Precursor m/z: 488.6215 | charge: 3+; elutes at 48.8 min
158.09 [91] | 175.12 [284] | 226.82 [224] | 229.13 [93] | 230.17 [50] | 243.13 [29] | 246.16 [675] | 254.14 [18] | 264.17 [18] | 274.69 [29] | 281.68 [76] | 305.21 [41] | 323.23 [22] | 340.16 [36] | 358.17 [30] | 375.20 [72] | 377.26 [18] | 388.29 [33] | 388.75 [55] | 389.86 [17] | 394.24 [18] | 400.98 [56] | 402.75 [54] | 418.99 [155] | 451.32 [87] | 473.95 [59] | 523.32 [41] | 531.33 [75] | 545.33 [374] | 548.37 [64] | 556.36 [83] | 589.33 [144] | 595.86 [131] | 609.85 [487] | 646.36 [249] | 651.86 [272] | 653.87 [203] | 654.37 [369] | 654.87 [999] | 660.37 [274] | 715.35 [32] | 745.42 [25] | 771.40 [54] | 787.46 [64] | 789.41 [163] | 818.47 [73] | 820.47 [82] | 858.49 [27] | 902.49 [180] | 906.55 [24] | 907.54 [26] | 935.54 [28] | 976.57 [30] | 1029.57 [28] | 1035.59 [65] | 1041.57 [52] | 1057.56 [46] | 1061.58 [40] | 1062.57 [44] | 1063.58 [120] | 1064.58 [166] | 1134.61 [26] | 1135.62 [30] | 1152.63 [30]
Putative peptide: [+304.2071]-TRLEATLEAR [0.99]
Mods: a TMTpro tag on the N-terminus; Formula: C56[13C]7H111N17[15N]2O20; Theoretical neutral mass: 1462.8428 Da; Precursor mass error: -0.1 ppm; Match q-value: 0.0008; Observed mass: 1462.843 Da
Annotated peaks: [(246.16, "y2"), (609.85, "b8^2"), (545.33, "b7^2"), (175.12, "y1"), (660.37, "y6"), (902.49, "y8"), (789.41, "y7"), (589.33, "y5"), (229.13, "y2-NH3"), (158.09, "y1-NH3"), (281.68, "b2^2"), (375.20, "y3"), (787.46, "b4-NH3"), (402.75, "b4^2"), (771.40, "y7-H2O"), (1041.57, "y9-NH3"), (305.21, "intact tag"), (976.57, "b6"), (358.17, "y3-NH3"), (243.13, "internal-LE"), (858.49, "b5-NH3"), (394.24, "b4-NH3^2")]

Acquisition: Enzyme used for proteolysis: trypsin. Measurements were performed with Orbitrap Fusion Lumos as the instrument.